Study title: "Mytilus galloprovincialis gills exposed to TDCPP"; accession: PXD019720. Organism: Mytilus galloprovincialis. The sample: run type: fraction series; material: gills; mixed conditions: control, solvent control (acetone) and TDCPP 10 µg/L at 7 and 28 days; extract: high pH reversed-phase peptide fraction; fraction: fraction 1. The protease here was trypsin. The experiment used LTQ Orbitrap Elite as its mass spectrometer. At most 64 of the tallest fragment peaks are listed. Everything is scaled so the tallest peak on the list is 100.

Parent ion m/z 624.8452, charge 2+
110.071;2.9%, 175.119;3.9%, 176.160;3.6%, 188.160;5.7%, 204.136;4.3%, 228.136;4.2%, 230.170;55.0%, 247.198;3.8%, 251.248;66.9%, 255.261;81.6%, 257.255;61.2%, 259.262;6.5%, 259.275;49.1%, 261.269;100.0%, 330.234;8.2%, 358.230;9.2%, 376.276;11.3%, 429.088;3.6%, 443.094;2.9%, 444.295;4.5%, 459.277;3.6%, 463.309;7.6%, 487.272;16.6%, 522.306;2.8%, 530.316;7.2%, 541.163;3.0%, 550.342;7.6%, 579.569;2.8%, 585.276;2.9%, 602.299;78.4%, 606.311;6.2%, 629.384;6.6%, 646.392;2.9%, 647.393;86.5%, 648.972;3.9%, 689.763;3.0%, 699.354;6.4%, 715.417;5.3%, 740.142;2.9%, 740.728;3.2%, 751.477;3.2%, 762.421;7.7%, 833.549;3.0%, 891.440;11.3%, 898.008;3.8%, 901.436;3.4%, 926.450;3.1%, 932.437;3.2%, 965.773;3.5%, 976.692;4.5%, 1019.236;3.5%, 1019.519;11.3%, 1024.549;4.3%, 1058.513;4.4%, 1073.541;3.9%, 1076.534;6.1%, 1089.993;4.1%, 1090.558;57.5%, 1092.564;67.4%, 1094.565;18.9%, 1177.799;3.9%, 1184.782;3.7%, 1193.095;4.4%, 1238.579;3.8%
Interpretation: [TMT6plex]-QEDPSSK[TMT6plex], 99%
Molecular formula: C47[13C]8H91N11[15N]2O19
Share of listed intensity explained: 31%
Bond coverage: 6 of 6
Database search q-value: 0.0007
Taxon: Mytilus galloprovincialis
Measured neutral mass: 1247.676 Da
Residues whose order the peaks leave open: none
Peak identities:
ion	m/z
whole tag	230.170
a1	330.234
b1	358.230
y1	376.276
a2	459.277
y2	463.309
b2	487.272
y3	550.342
b3-NH3	585.276
b3	602.299
y4-H2O	629.384
y4	647.393
b4	699.354
y5	762.421